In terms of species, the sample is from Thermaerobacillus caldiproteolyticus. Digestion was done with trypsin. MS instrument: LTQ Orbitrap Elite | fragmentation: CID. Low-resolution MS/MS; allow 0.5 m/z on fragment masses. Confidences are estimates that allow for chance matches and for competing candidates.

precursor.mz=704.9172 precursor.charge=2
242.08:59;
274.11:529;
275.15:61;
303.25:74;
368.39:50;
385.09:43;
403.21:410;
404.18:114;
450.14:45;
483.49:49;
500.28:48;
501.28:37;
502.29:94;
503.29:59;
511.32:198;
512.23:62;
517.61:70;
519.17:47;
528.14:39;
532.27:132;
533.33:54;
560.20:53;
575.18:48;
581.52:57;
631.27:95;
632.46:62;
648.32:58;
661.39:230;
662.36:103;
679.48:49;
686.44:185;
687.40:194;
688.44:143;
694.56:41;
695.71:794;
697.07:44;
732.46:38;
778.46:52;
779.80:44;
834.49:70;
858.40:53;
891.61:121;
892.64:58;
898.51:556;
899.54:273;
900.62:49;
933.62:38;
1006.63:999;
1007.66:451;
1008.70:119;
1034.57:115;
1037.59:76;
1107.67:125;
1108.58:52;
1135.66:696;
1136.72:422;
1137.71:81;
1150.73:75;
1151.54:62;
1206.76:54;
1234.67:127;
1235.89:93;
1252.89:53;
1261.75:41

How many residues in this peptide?
It contains 12 residues.

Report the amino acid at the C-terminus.
Residue: arginine (R).

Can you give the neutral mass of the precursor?
By the relation M = (m/z − 1.00728) × 2, M is 1407.820 Da.

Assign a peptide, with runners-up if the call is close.
IQLRPVAIDEVR - 98%

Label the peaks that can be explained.
- b2, 242.08
- y2, 274.11
- y3, 403.21
- y3+i, 404.18
- y4-H2O, 500.28
- b4, 511.32
- b4+i, 512.23
- y5, 631.27
- y11^2, 648.32
- a6, 679.48
- precursor-H2O^2, 695.71
- b7, 778.46
- b8, 891.61
- b8+i, 892.64
- y8, 898.51
- y8+i, 899.54
- b9, 1006.63
- b9+i, 1007.66
- y9-NH3, 1037.59
- a10, 1107.67
- b10, 1135.66
- b10+i, 1136.72
- y10-NH3, 1150.73
- y10-NH3+i, 1151.54
- a11, 1206.76
- b11, 1234.67

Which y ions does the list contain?
y2, y3, y5, y8 and y11.

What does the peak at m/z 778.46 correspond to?
The signal at m/z 778.46 corresponds to b7, namely the first 7 residues (IQLRPVA), charge 1+.